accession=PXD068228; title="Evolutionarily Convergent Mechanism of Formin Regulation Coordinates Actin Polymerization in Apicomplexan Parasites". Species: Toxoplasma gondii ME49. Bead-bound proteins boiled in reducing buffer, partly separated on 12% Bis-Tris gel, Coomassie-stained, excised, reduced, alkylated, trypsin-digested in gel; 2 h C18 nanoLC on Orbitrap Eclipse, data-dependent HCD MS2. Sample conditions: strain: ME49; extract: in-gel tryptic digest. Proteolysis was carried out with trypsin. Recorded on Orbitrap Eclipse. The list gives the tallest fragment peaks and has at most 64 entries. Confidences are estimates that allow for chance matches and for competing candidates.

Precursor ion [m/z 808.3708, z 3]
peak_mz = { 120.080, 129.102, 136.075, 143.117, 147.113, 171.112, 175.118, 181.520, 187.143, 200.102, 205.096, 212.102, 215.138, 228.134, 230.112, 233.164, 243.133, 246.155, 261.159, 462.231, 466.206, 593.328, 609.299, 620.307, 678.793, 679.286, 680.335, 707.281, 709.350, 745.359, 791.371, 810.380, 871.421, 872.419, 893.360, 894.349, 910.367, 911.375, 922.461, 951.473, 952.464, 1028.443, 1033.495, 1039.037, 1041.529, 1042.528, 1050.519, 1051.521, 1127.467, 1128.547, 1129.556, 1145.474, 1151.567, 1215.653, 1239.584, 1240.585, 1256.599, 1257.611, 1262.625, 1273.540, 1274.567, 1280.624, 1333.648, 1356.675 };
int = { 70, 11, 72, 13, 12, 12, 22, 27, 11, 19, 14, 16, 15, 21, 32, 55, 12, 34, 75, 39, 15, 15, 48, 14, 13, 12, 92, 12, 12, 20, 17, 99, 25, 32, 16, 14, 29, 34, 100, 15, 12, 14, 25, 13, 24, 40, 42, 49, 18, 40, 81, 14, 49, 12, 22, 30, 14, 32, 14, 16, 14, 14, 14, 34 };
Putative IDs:
1) FGFNSNGADYAQTQLEAFSEAR	99%
Formula: C106H151N29O37 | Calculated mass: 2422.0826 Da | Precursor mass error: +3.3 ppm | Intensity explained: 39% | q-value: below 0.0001 | From protein: Dihydroorotate dehydrogenase (quinone), mitochondrial (TGME49_210790, A0A125YJK1) | Residues: 299-320 | Organism: Toxoplasma gondii | Precursor neutral mass: 2422.091 Da | Residues the ladder does not order: F1-G2, F3-N4, S5-D9, Y10-Q12, L15-E16, S19-E20
Ions assigned: 120.080 imm F, 136.075 imm Y, 175.118 y1, 205.096 b2, 246.155 y2, 462.231 y4, 466.206 b4, 609.299 y5, 680.335 y6, 707.281 b7-NH3, 791.371 y7-H2O, 910.367 b9, 922.461 y8, 1033.495 y9-NH3, 1050.519 y9, 1051.521 y9 isotope, 1151.567 y10